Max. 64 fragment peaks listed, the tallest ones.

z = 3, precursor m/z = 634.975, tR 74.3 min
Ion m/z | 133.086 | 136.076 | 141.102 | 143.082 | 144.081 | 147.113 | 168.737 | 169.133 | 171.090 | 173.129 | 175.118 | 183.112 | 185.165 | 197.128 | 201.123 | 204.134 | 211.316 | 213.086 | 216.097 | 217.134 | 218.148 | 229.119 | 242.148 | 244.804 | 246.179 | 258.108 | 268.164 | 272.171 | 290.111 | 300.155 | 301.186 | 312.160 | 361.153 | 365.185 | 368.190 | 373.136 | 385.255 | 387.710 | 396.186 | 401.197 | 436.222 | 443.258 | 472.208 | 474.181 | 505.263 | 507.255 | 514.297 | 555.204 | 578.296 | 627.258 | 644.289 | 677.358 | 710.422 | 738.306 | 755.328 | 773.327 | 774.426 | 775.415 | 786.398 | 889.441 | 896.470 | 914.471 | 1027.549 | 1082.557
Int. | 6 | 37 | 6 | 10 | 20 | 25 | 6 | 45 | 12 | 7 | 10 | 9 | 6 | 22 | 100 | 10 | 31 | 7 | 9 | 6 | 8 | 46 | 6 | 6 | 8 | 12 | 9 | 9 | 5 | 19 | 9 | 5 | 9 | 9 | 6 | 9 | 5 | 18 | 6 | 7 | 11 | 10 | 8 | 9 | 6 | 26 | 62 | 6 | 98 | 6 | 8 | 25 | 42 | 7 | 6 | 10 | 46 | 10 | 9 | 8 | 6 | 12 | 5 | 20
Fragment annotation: 147.11 y1+, 218.15 y2+, 365.19 y3+, 436.22 y4+, 507.26 y5+, 578.30 y6+, 677.36 y7+, 774.43 y8+, 387.71 y8++, 889.44 y9+, 229.12 b2+, 300.16 b3+, 401.20 b4+, 644.29 b6+, 773.33 b7+, 301.19 y3-CH4SO+, 443.26 y5-CH4SO+, 514.30 y6-CH4SO+, 710.42 y8-CH4SO+, 627.26 b6-NH3+, 755.33 b7-H2O+, 201.12 a2+, 143.08 int AA, 169.13 int PV-CO, 197.13 int PV, 213.09 int DP, 216.10 int TN, 242.15 int VAA, 258.11 int AAD, 268.16 int PVA, 361.15 int AAAM(ox), 373.14 int NEE, 474.18 int TNEE
Interpretation: DLATNEEVAADPVAAAM(ox)AK 0.99
Modifications: oxidation on M17
Formula: C79H131N21O31S
Theoretical neutral mass: 1901.9041 Da
Share of listed intensity explained: 71%
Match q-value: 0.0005

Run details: Multi-omics study (metagenomics, metatranscriptomics, metabolomics and metaproteomics) of fecal microbiomes from people with Parkinson's disease, people with idiopathic REM sleep behaviour disorder (a prodrome of Parkinson's disease) and healthy controls. These runs are label-free metaproteomics of stool samples, aimed at functional differences of the gut microbiome between the groups. Sample conditions: organism: human gut metagenome; material: feces; clinical group: idiopathic REM sleep behaviour disorder. Digestion protease: trypsin. For these measurements the instrument was Q Exactive HF.